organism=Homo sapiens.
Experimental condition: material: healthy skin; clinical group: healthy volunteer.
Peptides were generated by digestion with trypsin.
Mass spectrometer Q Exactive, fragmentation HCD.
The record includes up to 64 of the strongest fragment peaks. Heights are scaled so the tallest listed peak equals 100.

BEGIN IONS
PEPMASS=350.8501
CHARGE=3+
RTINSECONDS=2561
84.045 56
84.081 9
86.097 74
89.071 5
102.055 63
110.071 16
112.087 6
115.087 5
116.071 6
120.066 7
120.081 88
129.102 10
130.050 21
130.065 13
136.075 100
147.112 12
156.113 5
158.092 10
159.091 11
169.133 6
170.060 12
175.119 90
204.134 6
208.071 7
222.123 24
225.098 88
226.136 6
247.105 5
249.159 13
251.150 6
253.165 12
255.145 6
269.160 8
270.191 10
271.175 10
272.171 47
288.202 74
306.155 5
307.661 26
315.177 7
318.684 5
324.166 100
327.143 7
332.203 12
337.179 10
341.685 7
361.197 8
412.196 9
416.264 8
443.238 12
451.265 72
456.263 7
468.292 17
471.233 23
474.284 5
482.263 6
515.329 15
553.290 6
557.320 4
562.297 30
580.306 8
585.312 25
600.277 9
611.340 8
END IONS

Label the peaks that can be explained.
y1 = 175.119; y2 = 288.202; y3 = 451.265; y3(2+) = 226.136; y4 = 580.306; b2 = 225.098; b3 = 324.166; b4 = 471.233; b5 = 600.277; y1-NH3 = 158.092; y2-H2O = 270.191; y2-NH3 = 271.175; y4-H2O = 562.297; b3-H2O = 306.155; a4 = 443.238; imm(E-H2O) = 84.045; imm(L/I) = 86.097; imm(E) = 102.055; imm(H) = 110.071; imm(R-NH3) = 112.087; imm(F) = 120.081; imm(Y) = 136.075

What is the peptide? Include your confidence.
{"SHVFEYIR": "almost certain"}

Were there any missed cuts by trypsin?
No, none.